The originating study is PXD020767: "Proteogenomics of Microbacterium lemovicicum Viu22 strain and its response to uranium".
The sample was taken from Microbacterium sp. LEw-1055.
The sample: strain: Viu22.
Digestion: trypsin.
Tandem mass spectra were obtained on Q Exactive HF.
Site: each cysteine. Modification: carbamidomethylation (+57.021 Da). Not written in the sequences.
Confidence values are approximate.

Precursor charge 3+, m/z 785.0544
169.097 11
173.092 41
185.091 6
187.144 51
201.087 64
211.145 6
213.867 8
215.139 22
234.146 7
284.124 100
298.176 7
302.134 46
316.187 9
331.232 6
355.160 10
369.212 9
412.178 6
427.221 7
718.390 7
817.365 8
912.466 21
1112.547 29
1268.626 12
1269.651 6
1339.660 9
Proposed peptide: AETLTAGSPADAGVAEGHMQQALK
P(correct): 90%
Close rivals: none in contention
Modifications: none
Chemical formula: C98H161N29O36S
Precursor error: +1.4 ppm
Bond coverage: 8 of 23
Order taken from the database: A1-E2, L4-D11, G13-V14, A15-E16, G17-H18, M19-Q21, A22-K24
Annotated peaks:
169.097 11 int. PA
173.092 41 a2
185.091 6 int. SP
187.144 51 int. TL-CO
201.087 64 b2
211.145 6 unassigned
213.867 8 unassigned
215.139 22 int. TL
234.146 7 unassigned
284.124 100 b3-H2O
298.176 7 int. TLT-H2O
302.134 46 b3
316.187 9 int. TLT
331.232 6 y3
355.160 10 int. PADA
369.212 9 unassigned
412.178 6 int. PADAG
427.221 7 unassigned
718.390 7 y6
817.365 8 unassigned
912.466 21 y8
1112.547 29 y10
1268.626 12 y12
1269.651 6 unassigned
1339.660 9 y13